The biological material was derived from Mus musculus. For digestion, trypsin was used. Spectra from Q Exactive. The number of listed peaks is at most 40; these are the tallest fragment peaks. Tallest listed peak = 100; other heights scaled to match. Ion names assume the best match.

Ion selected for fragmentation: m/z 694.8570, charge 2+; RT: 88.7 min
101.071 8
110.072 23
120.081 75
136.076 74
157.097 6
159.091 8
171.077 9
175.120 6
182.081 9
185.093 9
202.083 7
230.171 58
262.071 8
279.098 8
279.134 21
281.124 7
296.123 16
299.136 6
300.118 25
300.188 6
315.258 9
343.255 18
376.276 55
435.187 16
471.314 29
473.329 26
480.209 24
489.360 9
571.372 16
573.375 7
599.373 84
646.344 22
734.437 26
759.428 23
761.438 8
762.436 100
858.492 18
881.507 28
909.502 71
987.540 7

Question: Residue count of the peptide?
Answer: Length: 9 residues.

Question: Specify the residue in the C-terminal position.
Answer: Residue: tyrosine (Y).

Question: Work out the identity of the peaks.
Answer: 182.081 [y1], 296.123 [y2], 480.209 [y4], 343.255 [b1], 471.314 [b2], 599.373 [b3], 762.436 [b4], 909.502 [b5], 279.098 [y2-17], 315.258 [a1], 571.372 [a3], 734.437 [a4], 881.507 [a5], 157.097 [PS-28 internal], 185.093 [PS internal], 202.083 [SN internal], 281.124 [PSN-18 internal], 299.136 [PSN internal], 101.071 [Imm-Q], 120.081 [Imm-F], 136.076 [Imm-Y], 230.171 [whole tag]

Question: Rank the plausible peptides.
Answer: {"[TMT6plex]-IQQYFPSNY": 0.99}

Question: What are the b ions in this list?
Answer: b1, b2, b3, b4 and b5.

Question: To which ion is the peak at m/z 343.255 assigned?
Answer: The ion observed at m/z 343.255 is b1. It represents the first residue (I), charge 1+.